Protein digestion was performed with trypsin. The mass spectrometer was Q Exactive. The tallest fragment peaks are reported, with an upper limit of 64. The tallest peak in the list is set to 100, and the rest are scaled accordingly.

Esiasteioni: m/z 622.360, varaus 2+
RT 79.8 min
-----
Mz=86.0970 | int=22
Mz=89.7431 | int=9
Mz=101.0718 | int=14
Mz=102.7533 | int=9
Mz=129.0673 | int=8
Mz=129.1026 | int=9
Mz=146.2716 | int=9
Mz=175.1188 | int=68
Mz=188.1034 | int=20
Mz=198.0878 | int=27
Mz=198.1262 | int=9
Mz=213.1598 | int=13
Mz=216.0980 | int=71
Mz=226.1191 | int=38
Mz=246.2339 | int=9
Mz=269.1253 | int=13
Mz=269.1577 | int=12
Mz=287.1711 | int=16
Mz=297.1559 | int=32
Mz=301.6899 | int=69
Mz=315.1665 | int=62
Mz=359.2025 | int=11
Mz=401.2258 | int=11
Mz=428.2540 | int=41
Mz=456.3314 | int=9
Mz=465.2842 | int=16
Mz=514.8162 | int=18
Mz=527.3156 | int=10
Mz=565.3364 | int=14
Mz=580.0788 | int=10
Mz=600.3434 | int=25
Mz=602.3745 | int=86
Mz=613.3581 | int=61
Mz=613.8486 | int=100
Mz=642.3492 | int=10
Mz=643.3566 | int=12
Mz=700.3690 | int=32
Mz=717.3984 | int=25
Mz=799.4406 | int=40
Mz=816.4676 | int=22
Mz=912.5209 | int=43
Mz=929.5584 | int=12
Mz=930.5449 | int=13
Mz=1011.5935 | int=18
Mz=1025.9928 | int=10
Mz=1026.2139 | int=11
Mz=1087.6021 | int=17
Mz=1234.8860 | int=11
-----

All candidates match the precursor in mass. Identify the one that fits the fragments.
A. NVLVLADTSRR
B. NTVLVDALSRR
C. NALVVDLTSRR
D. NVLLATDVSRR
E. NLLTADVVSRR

B

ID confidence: secure, 99%
Labelled peaks: imm(L/I) 86.0970, y1 175.1188, a2 188.1034, b2-H2O 198.0878, int. VL 213.1598, b2 216.0980, a3 287.1711, b3-H2O 297.1559, y5²⁺ 301.6899, b3 315.1665, y6²⁺ 359.2025, y3-NH3 401.2258, b4 428.2540, y8²⁺ 465.2842, y9²⁺ 514.8162, b5 527.3156, y10²⁺ 565.3364, y5 602.3745, p-H2O²⁺ 613.3581, p-NH3²⁺ 613.8486, b6 642.3492, y6-NH3 700.3690, y6 717.3984, y7-NH3 799.4406, y7 816.4676, y8-NH3 912.5209, y8 929.5584, y9-NH3 1011.5935